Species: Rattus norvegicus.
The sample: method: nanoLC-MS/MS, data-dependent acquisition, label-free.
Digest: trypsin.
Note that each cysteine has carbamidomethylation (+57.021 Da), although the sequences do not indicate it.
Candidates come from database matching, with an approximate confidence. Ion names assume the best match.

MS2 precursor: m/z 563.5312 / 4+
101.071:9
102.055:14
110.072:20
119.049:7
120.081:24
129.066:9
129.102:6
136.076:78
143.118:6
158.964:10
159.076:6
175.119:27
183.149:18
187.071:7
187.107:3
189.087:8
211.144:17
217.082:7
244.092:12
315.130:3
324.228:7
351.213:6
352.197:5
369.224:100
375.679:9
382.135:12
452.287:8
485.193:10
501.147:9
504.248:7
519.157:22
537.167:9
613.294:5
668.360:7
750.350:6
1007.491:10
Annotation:
- 175.119: y1
- 369.224: y3
- 613.294: y5
- 750.350: y6
- 375.679: y6²⁺
- 1007.491: y9
- 504.248: y9²⁺
- 211.144: b2
- 324.228: b3
- 452.287: b4
- 668.360: b6
- 351.213: y3-H2O
- 352.197: y3-NH3
- 183.149: a2
- 129.066: int(GA)
- 159.076: int(AD-CO)
- 187.071: int(AD)
- 187.107: int(VS)
- 189.087: int(SE-CO)
- 217.082: int(SE)
- 244.092: int(GAD)
- 315.130: int(GADA)
- 382.135: int(HED)
- 101.071: imm. Q
- 102.055: imm. E
- 110.072: imm. H
- 136.076: imm. Y
ID: PIIQSEYGADAVSGLHEDPPR (90%)
Modifications: none
Calculated monoisotopic mass: 2250.0917 Da
Error: +1.8 ppm
Backbone bonds with an ion: 9 of 20
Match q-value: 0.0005